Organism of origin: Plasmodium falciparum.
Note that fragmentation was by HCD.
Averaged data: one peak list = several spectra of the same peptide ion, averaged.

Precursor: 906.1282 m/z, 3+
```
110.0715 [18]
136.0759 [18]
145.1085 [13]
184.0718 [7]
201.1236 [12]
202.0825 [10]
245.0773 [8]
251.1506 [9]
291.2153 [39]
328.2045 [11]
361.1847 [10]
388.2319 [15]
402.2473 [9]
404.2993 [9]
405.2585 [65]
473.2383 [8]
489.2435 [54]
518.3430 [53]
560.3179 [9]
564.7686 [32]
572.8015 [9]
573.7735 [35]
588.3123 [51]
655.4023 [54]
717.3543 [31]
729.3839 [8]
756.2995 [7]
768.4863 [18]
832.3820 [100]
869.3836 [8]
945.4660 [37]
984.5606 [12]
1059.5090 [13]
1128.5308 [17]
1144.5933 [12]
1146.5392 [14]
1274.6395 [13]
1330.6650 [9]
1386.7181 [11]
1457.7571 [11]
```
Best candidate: [iTRAQ4plex]-SEQVEDINSLAIEC[Carbamidomethyl]SELHINK[iTRAQ4plex]
Reliability: 0.99
Matched intensity: 84%; Bonds covered: 17 of 20; Protein's organism: Plasmodium falciparum; Stretches of unproven order: S1-E2, I12-E13, S15-E16
Peak labels: imm. H (110.0715); whole tag (145.1085); internal NS-H2O (184.0718); internal SL (201.1236); internal NS (202.0825); internal ED (245.0773); internal LH (251.1506); y(1) (291.2153); y(4)++ (328.2045); b(2) (361.1847); y(2)-NH3 (388.2319); y(2) (405.2585); b(3) (489.2435); y(3) (518.3430); a(4) (560.3179); y(8)++ (572.8015); b(4) (588.3123); y(4) (655.4023); b(5) (717.3543); y(11)++ (729.3839); y(5) (768.4863); b(6) (832.3820); b(7) (945.4660); y(7) (984.5606); b(8) (1059.5090); b(9)-H2O (1128.5308); y(8) (1144.5933); b(9) (1146.5392); b(11) (1330.6650); y(10) (1386.7181); y(11) (1457.7571)